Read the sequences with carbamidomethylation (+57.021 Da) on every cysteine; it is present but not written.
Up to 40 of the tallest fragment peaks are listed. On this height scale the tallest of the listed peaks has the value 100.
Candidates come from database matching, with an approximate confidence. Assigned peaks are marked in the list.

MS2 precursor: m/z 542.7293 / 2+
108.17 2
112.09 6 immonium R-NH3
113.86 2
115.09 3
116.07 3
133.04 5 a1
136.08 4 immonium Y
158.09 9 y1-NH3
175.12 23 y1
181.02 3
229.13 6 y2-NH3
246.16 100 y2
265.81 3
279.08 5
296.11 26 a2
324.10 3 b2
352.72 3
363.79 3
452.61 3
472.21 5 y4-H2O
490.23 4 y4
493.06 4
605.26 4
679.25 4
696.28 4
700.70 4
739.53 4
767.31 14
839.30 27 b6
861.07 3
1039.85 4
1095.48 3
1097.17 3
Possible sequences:
- CYRDEDAR | 99%
Modified residues: only the fixed ones
Formula: C42H65N15O17S
Explained intensity: 73%
Bonds covered: 4 of 7
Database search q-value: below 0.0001
Observed mass: 1083.444 Da
Order not shown by the fragments: C1-Y2, R3-D4, E5-D6

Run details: Experimental condition: material: cell pellet. Enzymatic digestion was performed using trypsin. Measurements were performed with Q Exactive as the instrument.